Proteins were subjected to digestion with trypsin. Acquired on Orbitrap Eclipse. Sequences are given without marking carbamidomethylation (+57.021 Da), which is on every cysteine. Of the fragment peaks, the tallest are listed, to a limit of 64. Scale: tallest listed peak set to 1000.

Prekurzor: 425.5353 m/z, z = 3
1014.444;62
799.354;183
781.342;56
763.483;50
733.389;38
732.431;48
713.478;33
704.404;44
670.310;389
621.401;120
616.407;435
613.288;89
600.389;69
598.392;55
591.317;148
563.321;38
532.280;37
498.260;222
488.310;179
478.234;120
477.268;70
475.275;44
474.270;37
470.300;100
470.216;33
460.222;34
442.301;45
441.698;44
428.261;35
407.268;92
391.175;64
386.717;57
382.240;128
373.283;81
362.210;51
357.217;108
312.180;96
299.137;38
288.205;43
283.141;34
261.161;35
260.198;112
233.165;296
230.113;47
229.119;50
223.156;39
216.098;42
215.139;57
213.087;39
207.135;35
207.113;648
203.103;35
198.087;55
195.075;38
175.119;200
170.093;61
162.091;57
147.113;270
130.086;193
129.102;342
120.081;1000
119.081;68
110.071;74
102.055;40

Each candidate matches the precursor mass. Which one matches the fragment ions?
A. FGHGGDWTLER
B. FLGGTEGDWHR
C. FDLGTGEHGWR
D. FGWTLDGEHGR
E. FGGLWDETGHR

The answer is FLGGTEGDWHR, option B.

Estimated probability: 0.99
Peak assignments: y1+ 175.119; y2+ 312.180; y3+ 498.260; y4+ 613.288; y5+ 670.310; y6+ 799.354; y9+ 1014.444; b2+ 261.161; y6-H2O+ 781.342; y6-H2O++ 391.175; y7-H2O++ 441.698; a2+ 233.165; int GGT-H2O 198.087; int GGT 216.098; imm. E 102.055; imm. H 110.071; imm. F 120.081
Another precursor seems to contribute: SFKDLLK (2+, m/z 425.76): y1+ 147.113; y2+ 260.198; y3+ 373.283; b4+ 478.234; y4+ 488.310; b5+ 591.317; y5+ 616.407; b6+ 704.404